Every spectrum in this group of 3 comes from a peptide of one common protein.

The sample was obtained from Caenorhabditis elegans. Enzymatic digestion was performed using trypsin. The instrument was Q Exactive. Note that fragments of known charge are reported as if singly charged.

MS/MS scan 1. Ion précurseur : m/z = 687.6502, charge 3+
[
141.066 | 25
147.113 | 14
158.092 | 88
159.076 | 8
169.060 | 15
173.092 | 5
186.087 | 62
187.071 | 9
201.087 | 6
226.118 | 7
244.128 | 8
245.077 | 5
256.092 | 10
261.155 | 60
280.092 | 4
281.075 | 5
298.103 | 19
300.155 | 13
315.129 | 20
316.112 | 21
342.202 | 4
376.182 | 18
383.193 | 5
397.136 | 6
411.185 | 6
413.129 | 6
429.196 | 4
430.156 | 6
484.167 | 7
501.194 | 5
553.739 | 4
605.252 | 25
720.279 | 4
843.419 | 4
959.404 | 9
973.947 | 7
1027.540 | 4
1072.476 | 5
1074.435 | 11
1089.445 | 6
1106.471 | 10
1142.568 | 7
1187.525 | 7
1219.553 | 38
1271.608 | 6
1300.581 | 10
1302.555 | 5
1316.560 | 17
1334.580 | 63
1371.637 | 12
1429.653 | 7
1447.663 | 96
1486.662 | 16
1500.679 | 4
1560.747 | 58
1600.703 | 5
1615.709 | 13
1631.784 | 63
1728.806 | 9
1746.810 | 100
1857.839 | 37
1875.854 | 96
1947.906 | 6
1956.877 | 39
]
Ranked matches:
1. NAEDALLDITREDGGDDNK - 99%
Explained peaks: 147.113 y1, 158.092 a2, 159.076 int. DA-CO, 169.060 b2-NH3, 173.092 int. AE-CO, 186.087 b2, 187.071 int. DA, 201.087 int. AE, 244.128 y2-NH3, 245.077 int. ED, 261.155 y2, 298.103 b3-NH3, 300.155 int. DAL, 315.129 b3, 316.112 int. AED, 342.202 int. LLD, 376.182 y3, 413.129 b4-NH3, 429.196 int. EDAL, 430.156 b4, 484.167 b5-NH3, 501.194 b5, 553.739 y10²⁺, 605.252 y6, 720.279 y7, 973.947 y18²⁺, 1089.445 y10-NH3, 1106.471 y10, 1219.553 y11, 1316.560 y12-H2O, 1334.580 y12, 1429.653 y13-H2O, 1447.663 y13, 1560.747 y14, 1631.784 y15, 1728.806 y16-H2O, 1746.810 y16, 1857.839 y17-H2O, 1875.854 y17

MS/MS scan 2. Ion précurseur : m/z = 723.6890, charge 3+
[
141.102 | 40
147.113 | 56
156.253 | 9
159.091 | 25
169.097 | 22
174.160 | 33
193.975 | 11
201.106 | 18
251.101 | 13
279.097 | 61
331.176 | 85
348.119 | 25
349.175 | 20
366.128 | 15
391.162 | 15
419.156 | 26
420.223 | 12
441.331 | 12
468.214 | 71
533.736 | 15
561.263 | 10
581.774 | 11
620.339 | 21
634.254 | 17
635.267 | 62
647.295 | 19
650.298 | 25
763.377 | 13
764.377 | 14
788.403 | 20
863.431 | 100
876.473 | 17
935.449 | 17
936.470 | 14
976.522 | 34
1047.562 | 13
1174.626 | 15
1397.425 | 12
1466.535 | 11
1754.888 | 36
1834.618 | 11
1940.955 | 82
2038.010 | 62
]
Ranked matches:
1. MPADSLNEHALNLLATESDK - 99%
Explained peaks: 147.113 y1, 201.106 a2, 349.175 y3, 533.736 b10²⁺, 581.774 b11-NH3²⁺, 647.295 b12²⁺, 650.298 y6, 763.377 y7, 876.473 y8, 935.449 y17²⁺, 1174.626 y11, 1754.888 y16, 1940.955 y18, 2038.010 y19

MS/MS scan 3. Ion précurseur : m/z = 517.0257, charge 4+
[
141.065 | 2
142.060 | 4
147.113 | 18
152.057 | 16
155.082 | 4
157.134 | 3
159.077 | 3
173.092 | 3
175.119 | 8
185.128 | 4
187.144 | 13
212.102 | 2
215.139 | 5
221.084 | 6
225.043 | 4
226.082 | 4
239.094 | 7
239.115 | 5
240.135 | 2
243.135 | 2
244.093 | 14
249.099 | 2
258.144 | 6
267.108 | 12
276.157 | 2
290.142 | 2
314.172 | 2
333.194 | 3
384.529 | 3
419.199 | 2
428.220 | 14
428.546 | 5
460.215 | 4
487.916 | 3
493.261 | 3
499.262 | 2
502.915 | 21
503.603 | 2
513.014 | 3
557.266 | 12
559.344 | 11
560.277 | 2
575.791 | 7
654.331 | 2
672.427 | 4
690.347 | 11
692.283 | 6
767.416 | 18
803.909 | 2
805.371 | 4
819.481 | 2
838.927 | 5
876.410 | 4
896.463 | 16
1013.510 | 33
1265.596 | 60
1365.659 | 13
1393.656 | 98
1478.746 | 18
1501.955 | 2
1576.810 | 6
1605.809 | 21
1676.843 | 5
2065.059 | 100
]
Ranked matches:
1. RVGDEARSAAHDQIVALEK - 99%
Explained peaks: 141.065 int. SA-H2O, 147.113 y1, 157.134 int. AL-CO, 159.077 int. SA, 185.128 int. AL, 215.139 int. LE-CO, 243.135 int. LE, 244.093 int. DQ, 258.144 y2-H2O, 276.157 y2, 314.172 int. ALE, 428.220 b4, 502.915 b14³⁺, 557.266 b5, 559.344 y5, 575.791 b11²⁺, 672.427 y6, 838.927 b16²⁺, 1013.510 b10, 1265.596 b12, 1365.659 a13, 1393.656 b13, 1605.809 b15, 1676.843 b16

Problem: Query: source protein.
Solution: Nuclear anchorage protein 1 (anc-1, Q9N4M4).